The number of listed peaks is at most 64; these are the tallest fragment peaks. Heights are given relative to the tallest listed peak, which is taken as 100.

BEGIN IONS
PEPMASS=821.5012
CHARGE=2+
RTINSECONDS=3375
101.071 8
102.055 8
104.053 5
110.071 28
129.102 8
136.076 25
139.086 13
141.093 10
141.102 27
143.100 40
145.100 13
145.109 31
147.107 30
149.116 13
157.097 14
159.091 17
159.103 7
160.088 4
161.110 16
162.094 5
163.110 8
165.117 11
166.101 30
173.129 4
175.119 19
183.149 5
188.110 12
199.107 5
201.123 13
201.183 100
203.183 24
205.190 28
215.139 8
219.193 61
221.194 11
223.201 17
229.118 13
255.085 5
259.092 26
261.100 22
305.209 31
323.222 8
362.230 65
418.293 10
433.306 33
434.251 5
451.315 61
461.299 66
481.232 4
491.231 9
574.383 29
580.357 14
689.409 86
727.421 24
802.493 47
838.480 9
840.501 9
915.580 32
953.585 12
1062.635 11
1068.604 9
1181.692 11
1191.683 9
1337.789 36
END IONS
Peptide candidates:
* (+304.21)-GVIDLIFEK(+304.21) 99%
PTMs: an iTRAQ 8-plex tag on the N-terminus and an iTRAQ 8-plex tag on K9 | Molecular formula: C63[13C]14H128N16[15N]2O20 | Calculated mass: 1640.9963 Da | Error: -5.1 ppm | Share of listed intensity explained: 40% | Bond coverage: 8 of 8 | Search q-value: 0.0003 | Observed mass: 1640.988 Da | Stretches of unproven order: none
Annotated peaks: 102.055 [E immonium]; 305.209 [intact tag]; 362.230 [b1]; 433.306 [a2]; 451.315 [y1]; 461.299 [b2]; 574.383 [b3]; 580.357 [y2]; 689.409 [b4]; 727.421 [y3]; 802.493 [b5]; 840.501 [y4]; 915.580 [b6]; 953.585 [y5]; 1062.635 [b7]; 1068.604 [y6]; 1181.692 [y7]; 1191.683 [b8]

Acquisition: Proteolysis was carried out with trypsin. Instrument: Q Exactive.